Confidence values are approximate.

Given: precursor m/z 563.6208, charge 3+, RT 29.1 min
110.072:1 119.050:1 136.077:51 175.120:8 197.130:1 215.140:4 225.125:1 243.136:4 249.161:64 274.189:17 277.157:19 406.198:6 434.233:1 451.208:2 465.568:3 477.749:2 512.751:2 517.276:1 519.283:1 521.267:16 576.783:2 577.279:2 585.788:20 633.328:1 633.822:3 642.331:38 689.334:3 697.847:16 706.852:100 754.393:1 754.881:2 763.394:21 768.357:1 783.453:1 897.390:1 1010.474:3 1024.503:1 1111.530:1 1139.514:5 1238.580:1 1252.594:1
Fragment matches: 110.072 -> Imm-H, 136.077 -> Imm-Y, 175.120 -> y1, 215.140 -> internal LE-CO, 225.125 -> internal LE-H2O, 243.136 -> internal LE, 249.161 -> a2, 274.189 -> y2, 277.157 -> b2, 406.198 -> b3, 434.233 -> y7^2+, 477.749 -> y8^2+, 512.751 -> y9-NH3^2+, 517.276 -> y4, 519.283 -> b4, 521.267 -> y9^2+, 576.783 -> y10-H2O^2+, 577.279 -> y10-NH3^2+, 585.788 -> y10^2+, 633.328 -> y11-H2O^2+, 633.822 -> y11-NH3^2+, 642.331 -> y11^2+, 697.847 -> y12-H2O^2+, 706.852 -> y12^2+, 754.393 -> y13-H2O^2+, 754.881 -> y13-NH3^2+, 763.394 -> y13^2+, 1024.503 -> y9-NH3
Putative peptide: YLELESSGHRNEVR
Probability correct: 99%
Chemical formula: C71H113N23O25; Theoretical neutral mass: 1687.8278 Da; Error: +7.6 ppm; Matched intensity: 94%; Backbone bonds with an ion: 10 of 13; Protein match: Protein kinase C-binding protein NELL2 (NELL2, Q99435); Protein positions: 113-126; Measured neutral mass: 1687.841 Da; Order taken from the database: G8-R10, N11-E12

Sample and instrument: The sample comes from Homo sapiens. Peptides were produced with trypsin as the protease. Peptide fragmentation: HCD.